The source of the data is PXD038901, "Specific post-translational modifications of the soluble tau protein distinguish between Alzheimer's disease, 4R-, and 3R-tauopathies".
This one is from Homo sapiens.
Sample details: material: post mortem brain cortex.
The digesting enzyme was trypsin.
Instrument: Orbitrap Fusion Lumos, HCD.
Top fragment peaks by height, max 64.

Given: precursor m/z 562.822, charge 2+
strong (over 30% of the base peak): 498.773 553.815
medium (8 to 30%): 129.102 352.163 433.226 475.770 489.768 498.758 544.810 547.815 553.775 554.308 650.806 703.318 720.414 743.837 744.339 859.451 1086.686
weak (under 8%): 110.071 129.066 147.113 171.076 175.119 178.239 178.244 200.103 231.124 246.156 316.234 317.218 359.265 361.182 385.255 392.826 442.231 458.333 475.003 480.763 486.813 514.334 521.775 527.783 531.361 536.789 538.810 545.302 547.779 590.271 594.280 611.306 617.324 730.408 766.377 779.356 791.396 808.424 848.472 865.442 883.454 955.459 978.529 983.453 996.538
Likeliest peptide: KLGSKDVVIK, carrying a calcium ion in place of two protons (+37.947 Da) at an undetermined site - good, 90%
Ions assigned: 129.102 y1-H2O; 147.113 y1; 359.265 y3; 433.226 b8^2; 442.231 y8^2; 458.333 y4; 480.763 b9-H2O^2; 489.768 b9^2; 498.773 y9^2; 514.334 b5; 553.815 precursor-H2O^2; 554.308 precursor-NH3^2; 594.280 y5-NH3; 611.306 y5; 766.377 b7; 808.424 y7-H2O; 865.442 b8; 883.454 y8; 978.529 b9; 996.538 y9